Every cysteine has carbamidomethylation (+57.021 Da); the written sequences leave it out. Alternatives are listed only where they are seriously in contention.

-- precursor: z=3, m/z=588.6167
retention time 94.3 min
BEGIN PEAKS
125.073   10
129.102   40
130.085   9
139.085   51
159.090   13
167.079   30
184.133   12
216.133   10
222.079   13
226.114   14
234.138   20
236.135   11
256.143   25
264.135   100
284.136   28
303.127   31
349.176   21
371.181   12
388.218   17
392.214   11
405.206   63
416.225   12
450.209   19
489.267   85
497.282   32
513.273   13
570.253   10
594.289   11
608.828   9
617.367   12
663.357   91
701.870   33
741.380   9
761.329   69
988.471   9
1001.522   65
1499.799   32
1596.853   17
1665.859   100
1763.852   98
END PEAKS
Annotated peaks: 129.102 y(1)-H2O; 130.085 y(1)-NH3; 159.090 Imm-W; 167.079 b(2)-H3PO4; 216.133 y(2)-H2O; 236.135 y(5)-H2O++; 264.135 b(3)-H3PO4; 392.214 y(4); 450.209 b(4)-H3PO4; 489.267 y(5); 608.828 y(12)++; 617.367 y(6); 701.870 y(13)++; 741.380 y(14)-H2O++; 1001.522 y(10); 1499.799 y(14); 1596.853 y(15)
Top hit: S(+79.97)PPWSKPDATKPSASK 99%
Modifications: phosphorylation on S1 | Elemental formula: C75H119N20O27P | Monoisotopic mass: 1762.8291 Da | Backbone bonds with an ion: 8 of 15 | Neutral mass: 1762.828 Da

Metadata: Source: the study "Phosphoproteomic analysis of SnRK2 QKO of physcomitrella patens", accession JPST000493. Sample conditions: organism: Physcomitrella patens. The protease used was trypsin. Instrument | TripleTOF 5600.